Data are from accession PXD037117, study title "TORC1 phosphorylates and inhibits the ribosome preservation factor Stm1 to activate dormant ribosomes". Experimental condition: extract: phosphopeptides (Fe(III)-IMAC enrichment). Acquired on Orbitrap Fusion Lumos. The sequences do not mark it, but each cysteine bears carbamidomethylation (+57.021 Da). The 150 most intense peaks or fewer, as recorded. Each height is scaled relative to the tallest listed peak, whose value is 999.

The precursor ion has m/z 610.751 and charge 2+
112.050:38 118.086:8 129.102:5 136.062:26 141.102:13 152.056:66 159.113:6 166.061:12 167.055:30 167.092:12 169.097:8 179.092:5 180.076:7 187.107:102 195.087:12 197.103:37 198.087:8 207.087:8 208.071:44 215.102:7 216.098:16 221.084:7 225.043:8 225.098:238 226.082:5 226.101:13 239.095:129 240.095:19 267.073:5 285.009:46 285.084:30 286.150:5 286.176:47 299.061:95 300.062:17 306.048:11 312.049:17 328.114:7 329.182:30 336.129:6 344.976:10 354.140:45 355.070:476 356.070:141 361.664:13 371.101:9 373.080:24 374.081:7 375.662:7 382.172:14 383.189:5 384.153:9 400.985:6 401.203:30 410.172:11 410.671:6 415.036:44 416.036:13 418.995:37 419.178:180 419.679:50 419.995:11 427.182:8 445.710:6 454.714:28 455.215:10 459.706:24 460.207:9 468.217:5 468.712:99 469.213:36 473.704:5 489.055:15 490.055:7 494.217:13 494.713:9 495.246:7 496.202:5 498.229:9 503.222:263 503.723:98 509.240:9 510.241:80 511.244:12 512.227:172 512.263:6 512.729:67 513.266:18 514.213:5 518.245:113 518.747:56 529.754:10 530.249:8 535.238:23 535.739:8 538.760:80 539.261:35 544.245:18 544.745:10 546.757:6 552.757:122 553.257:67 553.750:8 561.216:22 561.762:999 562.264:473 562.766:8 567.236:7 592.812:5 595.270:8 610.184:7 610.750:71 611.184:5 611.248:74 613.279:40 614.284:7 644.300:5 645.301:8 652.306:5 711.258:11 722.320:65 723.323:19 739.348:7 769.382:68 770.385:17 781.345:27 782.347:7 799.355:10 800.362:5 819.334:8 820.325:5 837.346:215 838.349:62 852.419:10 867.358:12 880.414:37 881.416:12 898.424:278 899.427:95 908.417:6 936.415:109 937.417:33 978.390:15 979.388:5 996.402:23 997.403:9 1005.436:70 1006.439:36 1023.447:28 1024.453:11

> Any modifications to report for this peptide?
Yes. Modification list: phosphorylation on S9.

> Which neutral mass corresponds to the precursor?
Using (m/z − 1.00728) × 2, the mass is 1219.487 Da.

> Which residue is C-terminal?
Residue: valine (V).

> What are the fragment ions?
m/z 118.086: y1
m/z 285.084: y2
m/z 384.153: y3
m/z 711.258: y6
m/z 867.358: y7
m/z 996.402: y8
m/z 567.236: y9++
m/z 225.098: b2
m/z 354.140: b3
m/z 510.241: b4
m/z 722.320: b6
m/z 361.664: b6++
m/z 837.346: b7
m/z 419.178: b7++
m/z 936.415: b8
m/z 468.712: b8++
m/z 187.107: y2-H3PO4
m/z 267.073: y2-H2O
m/z 286.176: y3-H3PO4
m/z 401.203: y4-H3PO4
m/z 613.279: y6-H3PO4
m/z 769.382: y7-H3PO4
m/z 898.424: y8-H3PO4
m/z 978.390: y8-H2O
m/z 518.245: y9-H3PO4++
m/z 207.087: b2-H2O
m/z 336.129: b3-H2O
m/z 819.334: b7-H2O
m/z 820.325: b7-NH3
m/z 410.172: b7-H2O++
m/z 459.706: b8-H2O++
m/z 1005.436: b9-H3PO4
m/z 503.222: b9-H3PO4++
m/z 197.103: a2
m/z 908.417: a8
m/z 561.762: parent-H3PO4++
m/z 610.750: parent++
m/z 215.102: internal-DV
m/z 286.150: internal-ER
m/z 328.114: internal-PDD
m/z 427.182: internal-PDDV
m/z 498.229: internal-ERPD
m/z 226.101: b2 M+1
m/z 410.671: b7-H2O++ M+1
m/z 419.679: b7++ M+1
m/z 460.207: b8-H2O++ M+1
m/z 469.213: b8++ M+1
m/z 503.723: b9-H3PO4++ M+1
m/z 511.244: b4 M+1
m/z 518.747: y9-H3PO4++ M+1
m/z 562.264: parent-H3PO4++ M+1
m/z 562.766: parent-H3PO4++ M+2
m/z 611.248: parent++ M+1
m/z 614.284: y6-H3PO4 M+1
m/z 723.323: b6 M+1
m/z 770.385: y7-H3PO4 M+1
m/z 838.349: b7 M+1
m/z 899.427: y8-H3PO4 M+1
m/z 937.417: b8 M+1
m/z 979.388: y8-H2O M+1
m/z 997.403: y8 M+1
m/z 1006.439: b9-H3PO4 M+1

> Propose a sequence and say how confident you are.
SHERPDDVS(+79.97)V - 99%

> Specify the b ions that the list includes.
b2, b3, b4, b6, b7 and b8.